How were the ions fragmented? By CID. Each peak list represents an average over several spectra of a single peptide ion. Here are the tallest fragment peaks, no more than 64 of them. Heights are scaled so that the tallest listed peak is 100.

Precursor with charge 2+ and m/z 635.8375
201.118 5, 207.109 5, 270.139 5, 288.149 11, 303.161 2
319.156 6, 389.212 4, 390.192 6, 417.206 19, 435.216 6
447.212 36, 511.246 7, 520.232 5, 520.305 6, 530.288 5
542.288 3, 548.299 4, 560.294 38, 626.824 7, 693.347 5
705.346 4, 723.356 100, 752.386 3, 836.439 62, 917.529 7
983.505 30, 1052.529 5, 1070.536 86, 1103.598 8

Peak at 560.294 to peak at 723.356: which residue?
The spacing comes out at 163.062. That corresponds to tyrosine (Y), residue mass 163.063.

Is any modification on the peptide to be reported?
No, nothing to report.

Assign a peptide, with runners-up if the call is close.
SISFIYIGADGK [99%]

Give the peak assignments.
  319.156 y3 +DGK
  390.192 y4 +A
  447.212 y5 +G
  560.294 y6 +I
  723.356 y7 +Y
  836.439 y8 +I
  983.505 y9 +F
  1070.536 y10 +S
  201.118 b2 +SI
  288.149 b3 +S
  435.216 b4 +F
  548.299 b5 +I
  542.288 y6-H2O
  705.346 y7-H2O
  1052.529 y10-H2O
  270.139 b3-H2O
  417.206 b4-H2O
  530.288 b5-H2O
  693.347 b6-H2O
  520.305 a5
  626.824 p-H2O^2
  511.246 int(SFIY)